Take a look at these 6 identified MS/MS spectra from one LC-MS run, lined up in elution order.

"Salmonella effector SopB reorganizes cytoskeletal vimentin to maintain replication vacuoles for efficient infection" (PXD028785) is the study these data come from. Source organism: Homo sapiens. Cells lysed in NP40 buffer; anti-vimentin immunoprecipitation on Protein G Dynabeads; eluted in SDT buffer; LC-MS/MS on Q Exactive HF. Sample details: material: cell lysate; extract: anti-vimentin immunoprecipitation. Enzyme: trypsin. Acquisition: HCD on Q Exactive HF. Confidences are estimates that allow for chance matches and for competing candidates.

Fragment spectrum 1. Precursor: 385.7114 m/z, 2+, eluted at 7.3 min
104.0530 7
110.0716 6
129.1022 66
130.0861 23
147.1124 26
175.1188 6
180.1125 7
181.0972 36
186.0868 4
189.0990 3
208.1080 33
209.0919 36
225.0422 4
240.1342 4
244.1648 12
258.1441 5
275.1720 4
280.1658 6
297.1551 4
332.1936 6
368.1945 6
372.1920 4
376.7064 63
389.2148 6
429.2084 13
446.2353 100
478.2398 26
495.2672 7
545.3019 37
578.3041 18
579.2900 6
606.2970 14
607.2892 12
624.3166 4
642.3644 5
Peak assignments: 129.1022: y1-H2O | 130.0861: y1-NH3 | 147.1124: y1 | 186.0868: GQ internal | 208.1080: b2-H2O | 209.0919: b2-NH3 | 258.1441: y2-NH3 | 275.1720: y2 | 332.1936: y3 | 368.1945: PVGGG internal | 372.1920: y4-NH3 | 376.7064: prec-H2O^2 | 389.2148: y4 | 429.2084: y5-NH3 | 446.2353: y5 | 478.2398: b6-H2O | 545.3019: y6 | 606.2970: b7-H2O | 607.2892: b7-NH3 | 624.3166: b7 | 642.3644: y7
What it could be:
1. QPVGGGQK, probability 0.99
Elemental formula: C32H55N11O11
Theoretical neutral mass: 769.4083 Da
Precursor mass error: -0.0 ppm
Explained intensity: 80%
Backbone bonds with an ion: 7 of 7
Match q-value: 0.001
Order taken from the database: none

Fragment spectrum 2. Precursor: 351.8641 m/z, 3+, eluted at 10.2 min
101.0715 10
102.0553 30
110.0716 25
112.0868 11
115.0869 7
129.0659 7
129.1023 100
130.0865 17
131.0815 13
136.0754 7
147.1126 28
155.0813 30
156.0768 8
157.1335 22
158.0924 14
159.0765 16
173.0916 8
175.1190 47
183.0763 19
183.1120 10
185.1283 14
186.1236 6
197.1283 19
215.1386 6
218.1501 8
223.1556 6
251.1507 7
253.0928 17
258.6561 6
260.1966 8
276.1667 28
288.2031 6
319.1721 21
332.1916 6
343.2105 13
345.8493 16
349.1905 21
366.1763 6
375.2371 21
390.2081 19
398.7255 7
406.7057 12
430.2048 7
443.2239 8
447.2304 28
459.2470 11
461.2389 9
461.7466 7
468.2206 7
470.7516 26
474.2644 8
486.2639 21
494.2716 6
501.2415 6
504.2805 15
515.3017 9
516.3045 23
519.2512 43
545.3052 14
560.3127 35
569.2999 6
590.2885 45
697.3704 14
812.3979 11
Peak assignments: 101.0715: Q immonium | 110.0716: H immonium | 112.0868: R-NH3 immonium | 158.0924: y1-NH3 | 175.1190: y1 | 319.1721: y3 | 349.1905: y6^2 | 366.1763: DHL internal | 406.7057: y7^2 | 430.2048: y4-NH3 | 447.2304: y4 | 461.7466: y8-H2O^2 | 470.7516: y8^2 | 494.2716: b4 | 560.3127: y5 | 697.3704: y6 | 812.3979: y7
What it could be:
1. IKDHLQSGR, probability 0.99
Elemental formula: C44H76N16O14
Theoretical neutral mass: 1052.5727 Da
Precursor mass error: -2.1 ppm
Explained intensity: 28%
Backbone bonds with an ion: 7 of 8
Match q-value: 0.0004
Order taken from the database: S7-G8

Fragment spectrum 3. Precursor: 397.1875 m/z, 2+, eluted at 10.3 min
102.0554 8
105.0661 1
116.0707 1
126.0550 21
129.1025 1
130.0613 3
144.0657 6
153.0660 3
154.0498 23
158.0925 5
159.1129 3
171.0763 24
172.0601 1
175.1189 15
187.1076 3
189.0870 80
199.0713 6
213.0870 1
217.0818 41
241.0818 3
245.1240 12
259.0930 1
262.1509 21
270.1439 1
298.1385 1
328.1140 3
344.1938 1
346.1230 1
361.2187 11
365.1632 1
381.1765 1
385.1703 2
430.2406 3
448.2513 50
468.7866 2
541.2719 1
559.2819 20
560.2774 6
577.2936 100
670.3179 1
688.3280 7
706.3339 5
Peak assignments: 102.0554: E immonium | 158.0925: y1-NH3 | 159.1129: SV-CO internal | 175.1189: y1 | 187.1076: SV internal | 189.0870: a2 | 199.0713: b2-H2O | 217.0818: b2 | 241.0818: EE-H2O internal | 245.1240: y2-NH3 | 259.0930: EE internal | 262.1509: y2 | 328.1140: b3-H2O | 344.1938: y3-NH3 | 346.1230: b3 | 361.2187: y3 | 430.2406: y4-H2O | 448.2513: y4 | 559.2819: y5-H2O | 577.2936: y5 | 688.3280: y6-H2O | 706.3339: y6
What it could be:
1. SEESVSR, probability 0.99
Elemental formula: C30H52N10O15
Theoretical neutral mass: 792.3614 Da
Precursor mass error: -1.2 ppm
Explained intensity: 80%
Backbone bonds with an ion: 6 of 6
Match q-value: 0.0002
Order taken from the database: none

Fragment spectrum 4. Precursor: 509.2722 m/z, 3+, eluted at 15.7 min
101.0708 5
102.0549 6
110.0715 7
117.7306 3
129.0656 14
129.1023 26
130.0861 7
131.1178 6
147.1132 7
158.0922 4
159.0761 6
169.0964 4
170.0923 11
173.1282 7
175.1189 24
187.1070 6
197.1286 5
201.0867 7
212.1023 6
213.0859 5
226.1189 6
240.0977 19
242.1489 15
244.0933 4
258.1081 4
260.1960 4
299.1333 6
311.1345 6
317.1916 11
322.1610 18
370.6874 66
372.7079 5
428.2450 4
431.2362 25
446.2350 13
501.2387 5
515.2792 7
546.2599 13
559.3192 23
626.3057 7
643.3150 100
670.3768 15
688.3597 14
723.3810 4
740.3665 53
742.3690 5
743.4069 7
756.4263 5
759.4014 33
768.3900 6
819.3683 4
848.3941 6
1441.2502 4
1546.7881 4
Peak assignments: 101.0708: a1 | 102.0549: E immonium | 129.1023: y1-H2O | 130.0861: y1-NH3 | 147.1132: y1 | 240.0977: b2-H2O | 258.1081: b2 | 311.1345: b3-H2O | 643.3150: b6 | 740.3665: b7
What it could be:
1. QEAVQSPVFPPAQK, probability 0.85
Elemental formula: C69H108N18O21
Theoretical neutral mass: 1524.7936 Da
Precursor mass error: +0.7 ppm
Explained intensity: 34%
Backbone bonds with an ion: 4 of 13
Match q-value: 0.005
Order taken from the database: Q1-E2, A3-S6, V8-Q13

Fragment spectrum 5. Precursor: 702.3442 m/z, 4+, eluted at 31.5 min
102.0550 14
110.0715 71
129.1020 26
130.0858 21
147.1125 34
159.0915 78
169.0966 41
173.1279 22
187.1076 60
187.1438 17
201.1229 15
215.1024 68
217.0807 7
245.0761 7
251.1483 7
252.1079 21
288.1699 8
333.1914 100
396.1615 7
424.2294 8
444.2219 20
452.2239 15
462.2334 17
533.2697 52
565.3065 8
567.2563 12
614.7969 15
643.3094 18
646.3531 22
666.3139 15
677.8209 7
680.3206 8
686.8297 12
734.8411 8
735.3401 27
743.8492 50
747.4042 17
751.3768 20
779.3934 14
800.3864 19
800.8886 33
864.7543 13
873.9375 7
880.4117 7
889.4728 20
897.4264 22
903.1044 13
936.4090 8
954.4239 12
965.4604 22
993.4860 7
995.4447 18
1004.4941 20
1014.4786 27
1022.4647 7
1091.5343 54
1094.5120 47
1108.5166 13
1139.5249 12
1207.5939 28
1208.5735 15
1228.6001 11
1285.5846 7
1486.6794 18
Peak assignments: 102.0550: E immonium | 110.0715: H immonium | 129.1020: y1-H2O | 130.0858: y1-NH3 | 147.1125: y1 | 159.0915: W immonium | 173.1279: TV-CO internal | 187.1076: a2 | 201.1229: TV internal | 215.1024: b2 | 217.0807: DT internal | 245.0761: DE internal | 251.1483: HL internal | 252.1079: NH internal | 333.1914: y2 | 396.1615: NSGH internal | 444.2219: y3-H2O | 452.2239: TVNH internal | 462.2334: y3 | 533.2697: y4 | 614.7969: y11^2 | 643.3094: y12^2 | 646.3531: y5 | 666.3139: b6 | 677.8209: y13-H2O^2 | 686.8297: y13^2 | 734.8411: y14-H2O^2 | 735.3401: y14-NH3^2 | 743.8492: y14^2 | 747.4042: y6 | 779.3934: b7 | 800.3864: y15^2 | 800.8886: y15^2 M+1 | 864.7543: y24^3 | 889.4728: y8 | 903.1044: y25^3 | 965.4604: b9 | 1004.4941: y9 | 1014.4786: y19^2 | 1091.5343: y10 | 1094.5120: b10 | 1207.5939: b11 | 1228.6001: y11 | 1486.6794: y14
What it could be:
1. VDTVNHLADELINSGHSDAATIAEWK, probability 0.99
Elemental formula: C121H188N34O43
Theoretical neutral mass: 2805.3570 Da
Precursor mass error: -3.3 ppm
Explained intensity: 82%
Backbone bonds with an ion: 20 of 25
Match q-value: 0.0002
Order taken from the database: T3-H6, A8-D9

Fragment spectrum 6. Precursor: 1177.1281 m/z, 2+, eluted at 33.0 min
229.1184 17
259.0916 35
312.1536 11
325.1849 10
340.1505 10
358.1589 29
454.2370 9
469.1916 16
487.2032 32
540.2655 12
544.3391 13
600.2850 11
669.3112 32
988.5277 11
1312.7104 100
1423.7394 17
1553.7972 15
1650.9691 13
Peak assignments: 229.1184: b2 | 259.0916: EE internal | 325.1849: PQV internal | 340.1505: b3-H2O | 358.1589: b3 | 469.1916: b4-H2O | 487.2032: b4 | 544.3391: y5 | 600.2850: b5 | 669.3112: b6-H2O | 988.5277: y9 | 1312.7104: y12 | 1423.7394: y13-NH3
What it could be:
1. EVEEISLLQPQVEESVLNLGK, probability 0.90
Elemental formula: C103H173N25O37
Theoretical neutral mass: 2352.2424 Da
Precursor mass error: -0.3 ppm
Explained intensity: 85%
Backbone bonds with an ion: 7 of 20
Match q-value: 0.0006
Order taken from the database: E1-V2, S6-Q9, P10-V12, E13-V16, L17-K21